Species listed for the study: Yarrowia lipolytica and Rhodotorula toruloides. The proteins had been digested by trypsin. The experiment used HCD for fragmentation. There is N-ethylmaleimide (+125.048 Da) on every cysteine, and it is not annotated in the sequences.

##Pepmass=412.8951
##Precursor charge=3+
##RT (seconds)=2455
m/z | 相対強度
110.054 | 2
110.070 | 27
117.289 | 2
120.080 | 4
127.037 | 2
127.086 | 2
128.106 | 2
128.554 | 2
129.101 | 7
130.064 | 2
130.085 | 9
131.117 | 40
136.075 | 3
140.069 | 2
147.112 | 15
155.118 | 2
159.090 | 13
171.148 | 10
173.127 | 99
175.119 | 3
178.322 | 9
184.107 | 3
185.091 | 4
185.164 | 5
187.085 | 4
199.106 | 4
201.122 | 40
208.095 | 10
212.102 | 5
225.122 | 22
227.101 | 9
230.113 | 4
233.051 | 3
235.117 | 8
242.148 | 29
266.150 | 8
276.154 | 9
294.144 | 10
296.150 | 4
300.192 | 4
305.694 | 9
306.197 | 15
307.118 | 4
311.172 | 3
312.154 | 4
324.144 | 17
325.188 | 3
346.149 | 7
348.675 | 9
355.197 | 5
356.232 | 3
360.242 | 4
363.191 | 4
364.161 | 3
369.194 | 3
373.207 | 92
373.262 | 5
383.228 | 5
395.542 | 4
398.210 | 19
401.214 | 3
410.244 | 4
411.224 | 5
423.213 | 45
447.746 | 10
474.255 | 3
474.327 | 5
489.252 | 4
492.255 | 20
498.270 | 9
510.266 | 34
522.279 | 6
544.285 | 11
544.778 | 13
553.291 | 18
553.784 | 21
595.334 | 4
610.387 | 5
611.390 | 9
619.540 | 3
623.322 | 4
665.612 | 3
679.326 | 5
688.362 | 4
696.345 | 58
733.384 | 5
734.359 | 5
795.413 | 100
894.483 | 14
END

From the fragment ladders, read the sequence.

The 3+ precursor ion, m/z 412.8951, has neutral mass 1235.663 Da.

Stepping through the y ions from the C-terminus, beginning from water plus a proton (19.018):
y1 147.112: +128.094 = K
y2 276.154: +129.042 = E
y3 373.207: +97.053 = P
y4 510.266: +137.059 = H
y5 696.345: +186.079 = W
y6 795.413: +99.068 = V
y7 894.483: +99.070 = V
Difference between MH+ and the last y ion: 342.19 = tentatively R + W, order unknown

Together the steps give <342.19>VVWHPEK, with each open stretch written as its mass.

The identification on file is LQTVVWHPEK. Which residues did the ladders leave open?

342.19 = LQT (calculated 342.190)
The whole peptide comes to 1235.666 Da, against 1235.663 measured.

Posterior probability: 99%
Fragment matches: imm(H) = 110.070; y1-H2O+ = 129.101; y1-NH3+ = 130.085; y1+ = 147.112; imm(W) = 159.090; int TV-CO = 173.127; int PE-CO = 199.106; int TV = 201.122; int QT-H2O = 212.102; b2-NH3+ = 225.122; int PE = 227.101; int QT = 230.113; int HP = 235.117; b2+ = 242.148; y2+ = 276.154; int WH-CO = 296.150; int TVV = 300.192; int WH = 324.144; b3-H2O+ = 325.188; int HPE-H2O = 346.149; y5++ = 348.675; y3-H2O+ = 355.197; int HPE = 364.161; y3+ = 373.207; y6++ = 398.210; int VWH = 423.213; y7++ = 447.746; y4-H2O+ = 492.255; y8++ = 498.270; y4+ = 510.266; int VVWH = 522.279; y9-H2O++ = 553.291; y9-NH3++ = 553.784; y5-NH3+ = 679.326; y5+ = 696.345; y6+ = 795.413; y7+ = 894.483